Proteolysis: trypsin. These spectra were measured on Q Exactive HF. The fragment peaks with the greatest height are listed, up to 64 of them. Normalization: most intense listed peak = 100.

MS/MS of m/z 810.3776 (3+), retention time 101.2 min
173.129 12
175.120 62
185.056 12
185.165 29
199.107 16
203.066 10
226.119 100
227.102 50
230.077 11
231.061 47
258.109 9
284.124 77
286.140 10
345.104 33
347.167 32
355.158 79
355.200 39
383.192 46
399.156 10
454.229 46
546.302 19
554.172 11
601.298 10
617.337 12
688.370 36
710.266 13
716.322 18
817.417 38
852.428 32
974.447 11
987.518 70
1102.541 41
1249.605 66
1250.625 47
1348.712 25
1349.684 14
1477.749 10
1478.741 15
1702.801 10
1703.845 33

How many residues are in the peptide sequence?
23 residues long.

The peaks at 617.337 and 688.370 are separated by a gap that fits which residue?
The gap equals 71.033 and corresponds to alanine (A), which has a residue mass of 71.037.

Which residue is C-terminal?
Arginine, symbol R.

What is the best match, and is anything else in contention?
  DDNPEGVPQEVFDGIEAAAKGDR (0.99)

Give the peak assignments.
226.119 -> int(PQ) | 284.124 -> int(PEG) | 987.518 -> y10 | 1249.605 -> y12 | 175.120 -> y1 | 227.102 -> int(PE) | 231.061 -> b2 | 383.192 -> int(PEGV) | 454.229 -> int(VPQE) | 1102.541 -> y11 | 817.417 -> y8 | 688.370 -> y7 | 345.104 -> b3 | 347.167 -> y3 | 1348.712 -> y13 | 546.302 -> y5 | 716.322 -> int(PQEVFD) | 199.107 -> int(PE-CO) | 1478.741 -> y14 isotope | 710.266 -> b7-NH3 | 617.337 -> y6 | 554.172 -> b5-NH3 | 230.077 -> int(DN) | 1477.749 -> y14 | 203.066 -> a2 | 601.298 -> int(PQEVF) | 286.140 -> int(EGV) | 258.109 -> int(QE)

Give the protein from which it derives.
Alpha/beta hydrolase (F6W70_11265, A0AAD3ZXG1, Microbacterium maritypicum), residues 134 to 156 (shared; other genes: 1).

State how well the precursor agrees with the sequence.
The mass error is -1.4 ppm, as the calculated m/z is 810.3787.

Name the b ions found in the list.
b2 and b3.

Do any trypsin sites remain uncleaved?
1 missed: after K20.